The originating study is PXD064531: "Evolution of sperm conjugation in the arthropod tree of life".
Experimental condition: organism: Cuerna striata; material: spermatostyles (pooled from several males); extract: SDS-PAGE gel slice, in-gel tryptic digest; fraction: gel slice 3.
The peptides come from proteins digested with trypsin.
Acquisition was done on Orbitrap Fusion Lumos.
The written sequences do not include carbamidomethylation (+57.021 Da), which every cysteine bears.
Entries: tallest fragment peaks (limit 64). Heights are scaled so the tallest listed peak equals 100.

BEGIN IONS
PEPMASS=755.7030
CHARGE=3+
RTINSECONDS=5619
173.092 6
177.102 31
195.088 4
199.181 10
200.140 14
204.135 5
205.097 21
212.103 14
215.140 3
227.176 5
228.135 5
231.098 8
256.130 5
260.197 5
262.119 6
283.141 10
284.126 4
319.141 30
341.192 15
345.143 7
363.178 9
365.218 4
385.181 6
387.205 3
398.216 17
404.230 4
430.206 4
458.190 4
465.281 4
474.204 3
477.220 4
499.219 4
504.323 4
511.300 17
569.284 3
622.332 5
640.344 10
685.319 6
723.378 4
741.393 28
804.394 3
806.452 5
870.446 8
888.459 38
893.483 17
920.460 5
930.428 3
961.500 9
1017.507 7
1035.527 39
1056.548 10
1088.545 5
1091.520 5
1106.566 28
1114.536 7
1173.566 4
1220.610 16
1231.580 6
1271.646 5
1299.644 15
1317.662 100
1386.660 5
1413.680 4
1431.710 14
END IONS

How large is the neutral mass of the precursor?
2264.087 Da, from (m/z − 1.00728) × 3.

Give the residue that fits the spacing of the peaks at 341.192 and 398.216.
Gap: 57.024 | Match: glycine (G) | Residue mass: 57.021

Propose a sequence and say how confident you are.
GFNITATENPNAFFTELGHGK
Conf.: 99%

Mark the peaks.
int. TA at 173.092; a2+ at 177.102; int. GH at 195.088; int. NI-CO at 200.140; y2+ at 204.135; b2+ at 205.097; int. NP at 212.103; int. IT at 215.140; int. NI at 228.135; int. TE at 231.098; int. FN at 262.119; int. PNA at 283.141; b3+ at 319.141; y3+ at 341.192; int. TEN at 345.143; y4+ at 398.216; int. PNAF at 430.206; y5+ at 511.300; y6-H2O+ at 622.332; y6+ at 640.344; y7-H2O+ at 723.378; y7+ at 741.393; y8-H2O+ at 870.446; y8+ at 888.459; b9-H2O+ at 930.428; y9+ at 1035.527; y10+ at 1106.566; y11+ at 1220.610; y12-H2O+ at 1299.644; y12+ at 1317.662; y13+ at 1431.710
Looks chimeric with: LLSLPDKLDNTYSGYNALIR, 3+, precursor 756.08. Ions: b2+ at 227.176; y7+ at 806.452; y8+ at 893.483; y9+ at 1056.548; y11+ at 1271.646; y12+ at 1386.660